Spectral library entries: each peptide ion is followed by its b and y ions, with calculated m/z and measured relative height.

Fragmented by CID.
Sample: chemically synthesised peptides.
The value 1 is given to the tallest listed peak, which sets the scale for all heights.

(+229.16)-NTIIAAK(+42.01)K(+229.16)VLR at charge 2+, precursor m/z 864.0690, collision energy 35
[288.203, 0.040] "y2"
[344.213, 0.240] "b1"
[387.271, 0.050] "y3"
[445.261, 0.480] "b2"
[457.821, 0.050] "y5^2"
[528.858, 0.080] "y7^2"
[558.345, 0.690] "b3"
[585.400, 0.050] "y8^2"
[641.942, 0.090] "y9^2"
[670.937, 0.220] "b8^2"
[671.429, 0.630] "b4"
[692.466, 0.160] "y10^2"
[720.471, 0.420] "b9^2"
[742.466, 0.670] "b5"
[744.529, 0.200] "y4"
[777.013, 0.460] "b10^2"
[813.503, 0.220] "b6"
[914.635, 0.220] "y5"
[983.609, 0.120] "b7"
[985.672, 0.470] "y6"
[1056.709, 1.000] "y7"
[1169.793, 0.960] "y8"
[1282.877, 0.350] "y9"
[1340.867, 0.090] "b8"
[1383.925, 0.330] "y10"
[1439.935, 0.100] "b9"
[1553.019, 0.280] "b10"

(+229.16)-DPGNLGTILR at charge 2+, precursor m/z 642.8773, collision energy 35
[345.197, 0.610] "b1"
[442.250, 0.020] "b2"
[470.782, 0.010] "y9^2"
[499.271, 0.010] "b3"
[559.356, 0.040] "y5"
[613.314, 0.070] "b4"
[672.440, 0.030] "y6"
[726.398, 0.040] "b5"
[783.420, 0.020] "b6"
[843.505, 0.010] "y8"
[884.468, 0.070] "b7"
[940.557, 1.000] "y9"
[997.552, 0.070] "b8"
[1110.636, 0.080] "b9"

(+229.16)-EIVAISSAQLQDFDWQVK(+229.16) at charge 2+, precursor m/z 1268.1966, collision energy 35
[359.213, 0.040] "b1"
[376.276, 0.140] "y1"
[472.297, 0.340] "b2"
[475.344, 0.130] "y2"
[571.365, 0.480] "b3"
[603.403, 0.170] "y3"
[642.402, 0.670] "b4"
[755.486, 0.810] "b5"
[789.482, 1.000] "y4"
[842.518, 0.270] "b6"
[904.509, 0.200] "y5"
[929.551, 0.110] "b7"
[983.018, 0.340] "y15^2"
[1000.588, 0.140] "b8"
[1051.577, 0.690] "y6"
[1089.094, 0.010] "y17^2"
[1128.646, 0.470] "b9"
[1166.604, 0.450] "y7"
[1241.730, 0.420] "b10"
[1294.663, 0.250] "y8"
[1369.789, 0.220] "b11"
[1407.747, 0.420] "y9"
[1484.816, 0.420] "b12"
[1535.806, 0.220] "y10"
[1606.843, 0.210] "y11"
[1631.884, 0.100] "b13"
[1693.875, 0.300] "y12"
[1746.911, 0.540] "b14"
[1780.907, 0.660] "y13"
[1893.991, 0.170] "y14"
[1932.990, 0.040] "b15"
[1965.028, 0.190] "y15"

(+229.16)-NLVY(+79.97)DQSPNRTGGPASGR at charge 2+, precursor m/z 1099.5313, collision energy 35
[319.172, 0.010] "y3"
[344.213, 0.070] "b1"
[429.731, 0.040] "y9^2"
[457.297, 0.100] "b2"
[487.262, 0.030] "y5"
[535.279, 0.100] "y11^2"
[544.284, 0.070] "y6"
[556.366, 0.190] "b3"
[578.794, 0.020] "y12^2"
[601.305, 0.110] "y7"
[642.824, 0.040] "y13^2"
[702.353, 0.100] "y8"
[799.395, 0.080] "b4"
[821.852, 0.020] "y15^2"
[856.404, 0.020] "b13^2"
[858.454, 0.110] "y9"
[871.386, 0.020] "y16^2"
[904.930, 0.020] "b14^2"
[914.422, 1.000] "b5"
[927.928, 0.050] "y17^2"
[940.449, 0.020] "b15^2"
[972.497, 0.200] "y10"
[1012.475, 0.150] "b17^2"
[1042.481, 0.750] "b6"
[1069.550, 0.530] "y11"
[1129.513, 0.050] "b7"
[1156.582, 0.040] "y12"
[1226.566, 0.010] "b8"
[1284.640, 0.640] "y13"
[1340.609, 0.090] "b9"
[1399.667, 0.030] "y14"
[1496.710, 0.050] "b10"
[1642.697, 0.070] "y15"
[1654.779, 0.030] "b12"
[1741.765, 0.030] "y16"
[1854.849, 0.040] "y17"
[1879.890, 0.020] "b15"

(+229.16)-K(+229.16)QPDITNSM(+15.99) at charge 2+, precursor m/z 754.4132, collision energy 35
[464.287, 1.000] "b4^2"
[468.176, 0.043] "y4"
[520.829, 0.217] "b5^2"
[571.353, 0.130] "b6^2"
[581.260, 0.087] "y5"
[587.428, 0.174] "b1"
[628.374, 0.261] "b7^2"
[671.890, 0.696] "b8^2"
[715.487, 0.304] "b2"
[793.340, 0.087] "y7"
[927.566, 0.261] "b4"
[1040.651, 0.130] "b5"
[1141.698, 0.087] "b6"

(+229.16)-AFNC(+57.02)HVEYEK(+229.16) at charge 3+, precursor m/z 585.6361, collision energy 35
[334.694, 0.020] "y3^2"
[376.276, 0.190] "y1"
[399.216, 0.010] "y4^2"
[430.208, 1.000] "b5^2"
[448.276, 0.030] "b2"
[479.742, 0.850] "b6^2"
[505.318, 0.290] "y2"
[517.279, 0.080] "y6^2"
[544.263, 0.730] "b7^2"
[562.319, 0.060] "b3"
[597.295, 0.010] "y7^2"
[625.795, 0.250] "b8^2"
[668.382, 0.550] "y3"
[690.316, 0.240] "b9^2"
[722.349, 0.270] "b4"
[797.424, 0.890] "y4"
[859.408, 0.150] "b5"
[896.493, 0.250] "y5"

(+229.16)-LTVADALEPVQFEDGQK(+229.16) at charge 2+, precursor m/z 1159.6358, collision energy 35
[343.254, 0.040] "b1"
[376.276, 0.050] "y1"
[444.302, 0.080] "b2"
[504.334, 0.010] "y2"
[543.370, 0.130] "b3"
[561.356, 0.460] "y3"
[614.407, 0.150] "b4"
[676.383, 0.090] "y4"
[729.434, 0.880] "b5"
[800.472, 0.380] "b6"
[805.425, 0.060] "y5"
[913.556, 0.390] "b7"
[952.494, 0.130] "y6"
[1042.598, 0.980] "b8"
[1080.552, 0.100] "y7"
[1139.651, 0.040] "b9"
[1179.621, 0.030] "y8"
[1238.719, 0.070] "b10"
[1276.673, 1.000] "y9"
[1366.778, 0.060] "b11"
[1405.716, 0.250] "y10"
[1513.846, 0.020] "b12"
[1518.800, 0.150] "y11"
[1589.837, 0.450] "y12"
[1642.889, 0.040] "b13"
[1704.864, 0.080] "y13"
[1757.916, 0.230] "b14"
[1775.901, 0.090] "y14"
[1874.970, 0.030] "y15"
[1942.996, 0.020] "b16"
[1976.017, 0.030] "y16"